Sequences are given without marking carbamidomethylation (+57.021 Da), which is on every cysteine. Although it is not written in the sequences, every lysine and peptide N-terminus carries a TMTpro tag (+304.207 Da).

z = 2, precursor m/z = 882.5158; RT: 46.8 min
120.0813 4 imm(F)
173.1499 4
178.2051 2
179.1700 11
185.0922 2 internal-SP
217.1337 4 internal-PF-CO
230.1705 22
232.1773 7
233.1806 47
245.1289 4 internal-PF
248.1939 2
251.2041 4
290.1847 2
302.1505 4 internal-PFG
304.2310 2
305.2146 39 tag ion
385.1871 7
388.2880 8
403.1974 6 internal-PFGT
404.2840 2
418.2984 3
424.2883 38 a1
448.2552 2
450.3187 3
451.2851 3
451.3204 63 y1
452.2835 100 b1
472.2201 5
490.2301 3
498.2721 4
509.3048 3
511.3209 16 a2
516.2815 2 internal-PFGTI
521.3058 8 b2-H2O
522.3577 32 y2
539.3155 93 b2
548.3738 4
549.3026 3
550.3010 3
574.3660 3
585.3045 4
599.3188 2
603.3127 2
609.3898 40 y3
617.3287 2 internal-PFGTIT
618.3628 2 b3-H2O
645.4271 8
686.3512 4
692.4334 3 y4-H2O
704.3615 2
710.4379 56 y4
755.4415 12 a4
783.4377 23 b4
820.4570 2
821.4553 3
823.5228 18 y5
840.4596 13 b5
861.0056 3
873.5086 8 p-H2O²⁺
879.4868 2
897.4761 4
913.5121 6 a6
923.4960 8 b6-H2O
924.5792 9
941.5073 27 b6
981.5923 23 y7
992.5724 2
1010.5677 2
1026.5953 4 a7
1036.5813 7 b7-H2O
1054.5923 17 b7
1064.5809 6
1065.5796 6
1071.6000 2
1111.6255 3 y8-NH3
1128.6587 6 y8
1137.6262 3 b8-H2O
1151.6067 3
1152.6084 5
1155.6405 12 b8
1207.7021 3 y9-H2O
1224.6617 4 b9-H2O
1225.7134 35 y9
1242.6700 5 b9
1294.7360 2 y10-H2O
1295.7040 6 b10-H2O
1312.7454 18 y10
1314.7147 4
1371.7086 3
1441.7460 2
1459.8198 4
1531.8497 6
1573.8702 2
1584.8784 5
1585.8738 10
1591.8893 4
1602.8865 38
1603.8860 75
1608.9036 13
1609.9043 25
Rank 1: FSPFGTITSAK
Confidence: secure, 99%
Mods: only the fixed ones
Theoretical neutral mass: 1763.0115 Da
Error: +3.2 ppm
Explained intensity: 65%
Backbone bonds with an ion: 10 of 10
Precursor neutral mass: 1763.017 Da
Residues whose order the peaks leave open: none

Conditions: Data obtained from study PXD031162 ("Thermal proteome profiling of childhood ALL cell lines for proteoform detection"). The biological material was derived from Homo sapiens. Recorded for this sample: material: cells; health: childhood B cell precursor acute lymphoblastic leukemia; extract: soluble protein after heat treatment; fraction: 56. Enzyme used for proteolysis: trypsin. MS/MS on Q Exactive HF, fragmentation by HCD.